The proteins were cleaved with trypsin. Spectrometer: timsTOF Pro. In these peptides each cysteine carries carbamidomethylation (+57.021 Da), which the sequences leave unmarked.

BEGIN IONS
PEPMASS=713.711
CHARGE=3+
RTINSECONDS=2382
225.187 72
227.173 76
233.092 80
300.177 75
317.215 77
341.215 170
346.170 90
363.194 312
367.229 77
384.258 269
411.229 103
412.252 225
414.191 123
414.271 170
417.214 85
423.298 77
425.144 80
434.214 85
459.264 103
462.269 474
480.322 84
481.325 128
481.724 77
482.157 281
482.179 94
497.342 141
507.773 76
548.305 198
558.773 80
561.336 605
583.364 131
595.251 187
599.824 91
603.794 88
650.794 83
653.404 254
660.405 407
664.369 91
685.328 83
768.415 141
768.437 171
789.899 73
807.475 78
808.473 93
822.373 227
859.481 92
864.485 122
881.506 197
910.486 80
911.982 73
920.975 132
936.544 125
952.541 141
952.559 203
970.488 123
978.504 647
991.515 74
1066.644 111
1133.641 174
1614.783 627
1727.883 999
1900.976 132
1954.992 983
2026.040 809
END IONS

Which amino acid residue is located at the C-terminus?
Arginine, R.

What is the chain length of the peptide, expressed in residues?
Number of residues: 22.

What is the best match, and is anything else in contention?
LAGGLLGDGHDPTAGFVVVTSR
Reliability: almost certain, 99%
Other contenders: none

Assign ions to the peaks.
  363.194 y(3)
  462.269 y(4)
  561.336 y(5)
  660.405 y(6)
  807.475 y(7)
  864.485 y(8)
  1133.641 y(11)
  1614.783 y(16)
  1727.883 y(17)
  920.975 y(18)^2
  1954.992 y(20)
  2026.040 y(21)
  412.252 b(5)
  789.899 b(17)^2
  346.170 y(3)-NH3
  459.264 y(9)-H2O^2
  911.982 y(18)-H2O^2
  384.258 a(5)
  425.144 int(DGHD)

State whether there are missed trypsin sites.
Count: 0.